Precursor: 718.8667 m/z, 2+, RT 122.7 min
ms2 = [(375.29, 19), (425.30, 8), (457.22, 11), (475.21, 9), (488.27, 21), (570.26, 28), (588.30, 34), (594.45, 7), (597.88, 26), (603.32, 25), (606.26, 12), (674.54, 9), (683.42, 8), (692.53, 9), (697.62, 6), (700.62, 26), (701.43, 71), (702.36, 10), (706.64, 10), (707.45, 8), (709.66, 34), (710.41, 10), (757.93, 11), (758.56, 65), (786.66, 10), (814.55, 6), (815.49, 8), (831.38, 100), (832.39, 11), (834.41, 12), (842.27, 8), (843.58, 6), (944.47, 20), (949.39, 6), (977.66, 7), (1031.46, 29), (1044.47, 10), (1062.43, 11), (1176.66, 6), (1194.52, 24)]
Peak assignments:
mz,ion
375.29,y(3)
488.27,y(4)
603.32,y(5)
831.38,y(7)
944.47,y(8)
1031.46,y(9)
1194.52,y(10)
597.88,y(10)++
606.26,b(5)
834.41,b(7)
949.39,b(8)
1062.43,b(9)
475.21,b(4)-H2O
588.30,b(5)-H2O
701.43,b(6)-H2O
1044.47,b(9)-H2O
709.66,p-H2O++
702.36,b(6)-H2O 13C
832.39,y(7) 13C
Shortlist:
- EIYSLLDDLNNK (near certain)
PTMs: none
Chemical formula: C63H101N15O23
Theoretical neutral mass: 1435.7195 Da
Bond coverage: 7 of 11
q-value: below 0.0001
Precursor neutral mass: 1435.719 Da

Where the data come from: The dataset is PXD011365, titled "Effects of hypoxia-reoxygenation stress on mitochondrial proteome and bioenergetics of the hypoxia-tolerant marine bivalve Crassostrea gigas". Sampled organism(s): Magallana gigas. Sample conditions: material: gill mitochondria; extract: phosphoprotein-enriched mitochondrial proteins. Proteins were proteolysed with trypsin. How were the ions fragmented? By CID. Fragments were measured at unit resolution, so match them within 0.5 m/z.